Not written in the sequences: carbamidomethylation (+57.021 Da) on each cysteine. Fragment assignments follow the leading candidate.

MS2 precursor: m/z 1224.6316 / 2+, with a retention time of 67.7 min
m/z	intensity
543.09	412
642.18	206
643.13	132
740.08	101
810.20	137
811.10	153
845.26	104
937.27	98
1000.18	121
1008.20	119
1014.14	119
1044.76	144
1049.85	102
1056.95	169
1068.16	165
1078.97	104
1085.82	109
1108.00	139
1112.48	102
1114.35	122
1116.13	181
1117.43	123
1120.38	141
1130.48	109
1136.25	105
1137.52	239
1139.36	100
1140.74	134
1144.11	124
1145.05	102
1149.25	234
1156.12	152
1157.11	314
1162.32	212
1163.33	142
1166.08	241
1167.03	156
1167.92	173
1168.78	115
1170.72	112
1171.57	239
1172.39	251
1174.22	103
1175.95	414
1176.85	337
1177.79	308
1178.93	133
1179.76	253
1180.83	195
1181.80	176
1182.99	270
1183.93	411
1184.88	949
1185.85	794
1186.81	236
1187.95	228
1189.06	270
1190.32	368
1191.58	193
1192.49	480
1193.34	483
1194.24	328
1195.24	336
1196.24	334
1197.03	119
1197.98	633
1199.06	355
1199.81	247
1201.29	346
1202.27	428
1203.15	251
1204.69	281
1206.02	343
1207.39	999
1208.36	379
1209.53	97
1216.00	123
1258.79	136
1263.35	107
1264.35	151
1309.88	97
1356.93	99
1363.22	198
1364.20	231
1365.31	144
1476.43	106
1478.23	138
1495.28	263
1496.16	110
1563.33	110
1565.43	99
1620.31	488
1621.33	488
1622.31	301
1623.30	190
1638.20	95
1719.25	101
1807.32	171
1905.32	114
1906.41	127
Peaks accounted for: y5 at 543.09, y16++ at 811.10, y24++ at 1174.22, y6 or b7 at 642.18
ID: TALVDAASVGSLM[Oxidation]TTTEAAVVEAPK
Match confidence: fairly high
Lower-ranked matches: n/a
Modifications: oxidation on M13
Molecular formula: C104H178N26O39S
Monoisotopic mass: 2447.2465 Da
Error: +0.9 ppm
Matched intensity: 4%
Observed mass: 2447.249 Da

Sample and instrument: Untargeted LC-MS runs of samples labelled Opuntia (prickly pear cactus), in two groups coded E and EndoR that were acquired on different occasions. The digest was prepared with trypsin. Precursors were fragmented using CID. MS2 resolution: low (0.5 m/z tolerance).